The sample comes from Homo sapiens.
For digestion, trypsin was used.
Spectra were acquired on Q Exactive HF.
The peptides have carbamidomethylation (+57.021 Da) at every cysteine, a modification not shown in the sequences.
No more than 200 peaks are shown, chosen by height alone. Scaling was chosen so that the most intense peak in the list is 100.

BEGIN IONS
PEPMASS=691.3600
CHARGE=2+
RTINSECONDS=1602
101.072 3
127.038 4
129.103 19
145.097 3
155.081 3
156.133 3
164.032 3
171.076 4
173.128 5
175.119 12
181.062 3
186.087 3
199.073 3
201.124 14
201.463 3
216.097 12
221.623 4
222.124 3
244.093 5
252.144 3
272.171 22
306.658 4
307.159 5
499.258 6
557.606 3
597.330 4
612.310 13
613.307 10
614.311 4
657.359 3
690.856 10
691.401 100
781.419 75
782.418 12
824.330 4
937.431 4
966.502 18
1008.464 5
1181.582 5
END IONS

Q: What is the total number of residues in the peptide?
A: It contains 13 residues.

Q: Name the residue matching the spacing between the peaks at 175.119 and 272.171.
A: The difference is 97.052, which corresponds to proline (P), residue mass 97.053.

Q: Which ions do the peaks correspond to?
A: y7 781.419, y2 272.171, y9 966.502, b2 201.124, y1 175.119, int. SQ 216.097, y7 13C 782.418, a2 173.128, y11 1181.582, y5 597.330, Imm-Q 101.072, int. QG 186.087

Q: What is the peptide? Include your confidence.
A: VTSQGQPSPVEPR [99%]

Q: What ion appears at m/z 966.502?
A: The identity of the m/z 966.502 peak is y9: the last 9 residues (GQPSPVEPR), charge 1+.